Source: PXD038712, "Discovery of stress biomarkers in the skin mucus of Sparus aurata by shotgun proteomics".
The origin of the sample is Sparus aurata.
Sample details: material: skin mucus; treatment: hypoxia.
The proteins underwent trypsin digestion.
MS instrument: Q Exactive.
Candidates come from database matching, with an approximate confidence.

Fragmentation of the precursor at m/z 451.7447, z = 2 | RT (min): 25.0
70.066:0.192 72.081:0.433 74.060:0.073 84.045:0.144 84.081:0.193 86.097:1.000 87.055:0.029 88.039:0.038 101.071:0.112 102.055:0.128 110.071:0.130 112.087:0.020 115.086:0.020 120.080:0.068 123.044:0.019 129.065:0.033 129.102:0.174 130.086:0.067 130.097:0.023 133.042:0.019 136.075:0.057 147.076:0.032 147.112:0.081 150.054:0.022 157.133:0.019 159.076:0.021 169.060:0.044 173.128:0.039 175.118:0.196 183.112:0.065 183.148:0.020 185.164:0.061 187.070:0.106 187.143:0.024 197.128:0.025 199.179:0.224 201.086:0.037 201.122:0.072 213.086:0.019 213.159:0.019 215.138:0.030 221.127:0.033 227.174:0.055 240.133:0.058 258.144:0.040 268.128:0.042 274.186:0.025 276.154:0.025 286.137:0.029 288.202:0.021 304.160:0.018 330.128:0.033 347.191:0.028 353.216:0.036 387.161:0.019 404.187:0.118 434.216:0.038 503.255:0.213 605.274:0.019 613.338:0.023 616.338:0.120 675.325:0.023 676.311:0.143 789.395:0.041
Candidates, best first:
1. LLAEEAEK (99%)
Mods: none; Theoretical neutral mass: 901.4757 Da; Mass error: -0.9 ppm; Intensity explained: 45%; Bond coverage: 6 of 7; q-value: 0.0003; Protein: Plectin (pleca, A0A671YRC3); Organism: Sparus aurata; Precursor neutral mass: 901.475 Da
Explained peaks:
m/z 84.045: immonium E-H2O
m/z 84.081: immonium K-NH3
m/z 86.097: immonium L/I
m/z 102.055: immonium E
m/z 129.102: y1-H2O
m/z 130.086: y1-NH3
m/z 147.112: y1
m/z 199.179: a2
m/z 227.174: b2
m/z 258.144: y2-H2O
m/z 276.154: y2
m/z 330.128: int(AEE)
m/z 347.191: y3
m/z 605.274: y5
m/z 676.311: y6
m/z 789.395: y7